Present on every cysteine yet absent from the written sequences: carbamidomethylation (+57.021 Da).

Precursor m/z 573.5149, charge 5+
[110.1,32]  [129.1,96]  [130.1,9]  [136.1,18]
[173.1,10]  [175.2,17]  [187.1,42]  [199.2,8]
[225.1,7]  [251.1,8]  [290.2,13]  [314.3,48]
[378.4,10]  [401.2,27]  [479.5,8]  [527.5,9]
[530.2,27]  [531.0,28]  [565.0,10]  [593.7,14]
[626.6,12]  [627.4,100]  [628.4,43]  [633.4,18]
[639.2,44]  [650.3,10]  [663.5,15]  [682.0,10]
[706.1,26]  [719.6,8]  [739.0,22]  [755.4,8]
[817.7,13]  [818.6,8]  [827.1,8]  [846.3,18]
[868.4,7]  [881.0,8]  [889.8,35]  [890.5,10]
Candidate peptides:
#1 DVKGSYVSIHSSGFRDFLLKPELLR: 0.99
Modified residues: none
Elemental formula: C131H207N35O37
Calculated monoisotopic mass: 2862.5392 Da
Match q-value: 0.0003
Stretches of unproven order: D1-Y6, S8-I9, S12-D16, F17-L19
Peaks accounted for:
[110.1,32](Imm-H)  [129.1,96](unknown)  [130.1,9](unknown)  [136.1,18](Imm-Y)
[173.1,10](unknown)  [175.2,17](y1)  [187.1,42](a2)  [199.2,8](unknown)
[225.1,7](unknown)  [251.1,8](unknown)  [290.2,13](unknown)  [314.3,48](y5++)
[378.4,10](y6++)  [401.2,27](y3)  [479.5,8](unknown)  [527.5,9](unknown)
[530.2,27](y4)  [531.0,28](unknown)  [565.0,10](unknown)  [593.7,14](y15+++)
[626.6,12](unknown)  [627.4,100](y5)  [628.4,43](y5 isotope)  [633.4,18](unknown)
[639.2,44](y16+++)  [650.3,10](b6)  [663.5,15](unknown)  [682.0,10](unknown)
[706.1,26](y18+++)  [719.6,8](unknown)  [739.0,22](y19+++)  [755.4,8](y6)
[817.7,13](unknown)  [818.6,8](unknown)  [827.1,8](unknown)  [846.3,18](y14++)
[868.4,7](b16++)  [881.0,8](unknown)  [889.8,35](y15++)  [890.5,10](unknown)

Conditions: Digestion of the proteins employed trypsin. Tandem mass spectra were obtained on Orbitrap Fusion Lumos. Fragment tolerance: 0.5 m/z.